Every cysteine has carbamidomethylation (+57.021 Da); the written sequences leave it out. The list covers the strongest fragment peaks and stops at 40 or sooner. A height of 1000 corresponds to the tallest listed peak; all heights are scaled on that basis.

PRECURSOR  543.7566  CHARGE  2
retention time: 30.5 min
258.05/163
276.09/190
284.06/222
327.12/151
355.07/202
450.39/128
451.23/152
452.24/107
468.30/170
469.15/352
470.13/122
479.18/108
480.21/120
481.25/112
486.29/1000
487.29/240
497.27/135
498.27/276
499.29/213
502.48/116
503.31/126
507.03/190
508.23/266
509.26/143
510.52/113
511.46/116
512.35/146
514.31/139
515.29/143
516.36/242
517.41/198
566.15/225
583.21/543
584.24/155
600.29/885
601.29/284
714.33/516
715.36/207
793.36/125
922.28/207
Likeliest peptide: EGDANNPLEK, probability 0.99
Modifications: none
Formula: C44H71N13O19
Monoisotopic mass: 1085.4989 Da
Explained intensity: 55%
Cleavages seen: 5 of 9
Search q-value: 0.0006
Protein match: H(+)-exporting diphosphatase (TCDM_04844, V5BFF6)
Position in protein: 48-57
Taxon: Trypanosoma cruzi
Stretches of unproven order: G2-A4, P7-L8, E9-K10
Matched peaks:
y2	276.09
b3-18	284.06
b4-18	355.07
y4-18	468.30
b5-18	469.15
y9^2+	479.18
y4	486.29
y4 isotope	487.29
b6-18	583.21
b6-18 isotope	584.24
y5	600.29
y6	714.33
y6 isotope	715.36
b8-18	793.36
b9-18	922.28

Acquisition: The sample was sourced from Trypanosoma cruzi Dm28c. Conditions of this sample: strain: Dm28c; treatment: pull-down bait TcSub2. Cleaved with trypsin. MS instrument: LTQ Orbitrap XL ETD. Low-resolution MS/MS; allow 0.5 m/z on fragment masses.